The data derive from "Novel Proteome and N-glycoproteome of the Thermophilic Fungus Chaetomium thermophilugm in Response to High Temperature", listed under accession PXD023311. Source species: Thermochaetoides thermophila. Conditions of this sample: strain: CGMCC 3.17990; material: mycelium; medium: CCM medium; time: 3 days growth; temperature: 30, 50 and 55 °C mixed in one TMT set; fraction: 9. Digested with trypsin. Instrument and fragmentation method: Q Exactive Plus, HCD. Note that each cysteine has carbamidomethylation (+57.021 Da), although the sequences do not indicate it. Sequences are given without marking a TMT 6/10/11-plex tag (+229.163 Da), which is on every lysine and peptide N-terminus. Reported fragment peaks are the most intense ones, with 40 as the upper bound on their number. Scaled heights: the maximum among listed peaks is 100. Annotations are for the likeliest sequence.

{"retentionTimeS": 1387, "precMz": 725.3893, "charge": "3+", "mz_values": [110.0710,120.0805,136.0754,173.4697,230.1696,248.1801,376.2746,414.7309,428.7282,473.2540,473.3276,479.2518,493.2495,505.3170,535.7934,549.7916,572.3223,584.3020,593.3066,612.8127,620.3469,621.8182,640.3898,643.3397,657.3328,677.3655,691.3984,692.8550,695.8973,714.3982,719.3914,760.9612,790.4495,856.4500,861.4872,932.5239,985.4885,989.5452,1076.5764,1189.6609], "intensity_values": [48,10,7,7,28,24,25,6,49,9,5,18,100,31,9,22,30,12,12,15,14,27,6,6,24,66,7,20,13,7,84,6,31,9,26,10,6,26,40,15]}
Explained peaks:
m/z 376.2746: y1 +K
m/z 505.3170: y2 +E
m/z 620.3469: y3 +D
m/z 677.3655: y4 +G
m/z 790.4495: y5 +I
m/z 861.4872: y6 +A
m/z 932.5239: y7 +A
m/z 989.5452: y8 +G
m/z 1076.5764: y9 +S
m/z 1189.6609: y10 +I
m/z 473.2540: b3 +DGA
m/z 572.3223: b4 +V
m/z 719.3914: b5 +F
m/z 856.4500: b6 +H
m/z 428.7282: b6^2+
m/z 985.4885: b7 +E
m/z 493.2495: b7^2+
m/z 549.7916: b8^2+ +I
m/z 593.3066: b9^2+ +S
m/z 621.8182: b10^2+ +G
m/z 657.3328: b11^2+ +A
m/z 692.8550: b12^2+ +A
m/z 584.3020: b9-H2O^2+
m/z 612.8127: b10-H2O^2+
m/z 691.3984: a5
m/z 110.0710: immonium H
m/z 120.0805: immonium F
m/z 230.1696: whole tag
Leading candidate: DGAVFHEISGAAIGDEK 99%
Molecular formula: C90[13C]8H154N22[15N]2O31 | Monoisotopic mass: 2173.1421 Da | Share of listed intensity explained: 87% | Bond coverage: 14 of 16 | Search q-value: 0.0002 | Organism: Chaetomium thermophilum